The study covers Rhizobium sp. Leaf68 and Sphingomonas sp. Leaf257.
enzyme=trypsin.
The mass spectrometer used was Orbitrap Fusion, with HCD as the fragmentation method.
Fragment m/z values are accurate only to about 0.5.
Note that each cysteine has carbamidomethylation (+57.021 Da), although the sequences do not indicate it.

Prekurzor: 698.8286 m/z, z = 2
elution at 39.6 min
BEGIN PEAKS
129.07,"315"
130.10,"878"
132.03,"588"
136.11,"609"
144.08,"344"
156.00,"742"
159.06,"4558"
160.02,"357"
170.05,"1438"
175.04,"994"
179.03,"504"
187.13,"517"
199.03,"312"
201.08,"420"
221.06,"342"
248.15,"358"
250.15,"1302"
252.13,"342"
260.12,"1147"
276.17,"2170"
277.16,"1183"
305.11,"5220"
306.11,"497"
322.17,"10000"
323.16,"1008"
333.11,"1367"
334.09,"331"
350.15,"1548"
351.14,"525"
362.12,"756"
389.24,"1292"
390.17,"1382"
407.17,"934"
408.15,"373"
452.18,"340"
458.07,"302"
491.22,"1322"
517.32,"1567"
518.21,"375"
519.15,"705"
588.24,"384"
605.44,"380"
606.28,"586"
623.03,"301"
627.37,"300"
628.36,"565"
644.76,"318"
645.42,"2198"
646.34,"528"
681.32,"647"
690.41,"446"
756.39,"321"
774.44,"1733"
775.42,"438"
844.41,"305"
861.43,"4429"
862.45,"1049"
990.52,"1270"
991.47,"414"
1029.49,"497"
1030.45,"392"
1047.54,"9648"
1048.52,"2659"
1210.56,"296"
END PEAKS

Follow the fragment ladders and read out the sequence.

The precursor is at m/z 698.8286, its charge is 2+, and its neutral mass is 1395.643 Da.

From the C-terminus, the y series, with water plus one proton (19.018) as its origin:
y1 175.04: +156.02 = R
y2 276.17: +101.13 = T
y3 389.24: +113.07 = L/I
y4 517.32: +128.08 = K/Q
y5 645.42: +128.10 = K/Q
y6 774.44: +129.02 = E
y7 861.43: +86.99 = S
y8 990.52: +129.09 = E
y9 1047.54: +57.02 = G
y10 1210.56: +163.02 = Y
Final y -> MH+: 186.09 = W

b fragments, read from the N-terminus, starting with one proton (1.007):
b2 350.15: +349.14 = a gap that may be W + Y (this step gives no order)
b3 407.17: +57.02 = G

Match = WYGESEQQITR, mass (calc.) = 1395.642 Da. Telling L from I or K from Q takes more than these masses.

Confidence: near certain, 99%
Annotation:
136.11 Imm-Y
175.04 y1+
276.17 y2+
322.17 a2+
333.11 b2-NH3+
350.15 b2+
351.14 b2+ M+1
389.24 y3+
390.17 b3-NH3+
407.17 b3+
517.32 y4+
519.15 b4-NH3+
627.37 y5-H2O+
628.36 y5-NH3+
645.42 y5+
646.34 y5+ M+1
756.39 y6-H2O+
774.44 y6+
775.42 y6+ M+1
844.41 y7-NH3+
861.43 y7+
862.45 y7+ M+1
990.52 y8+
1029.49 y9-H2O+
1047.54 y9+
1048.52 y9+ M+1
1210.56 y10+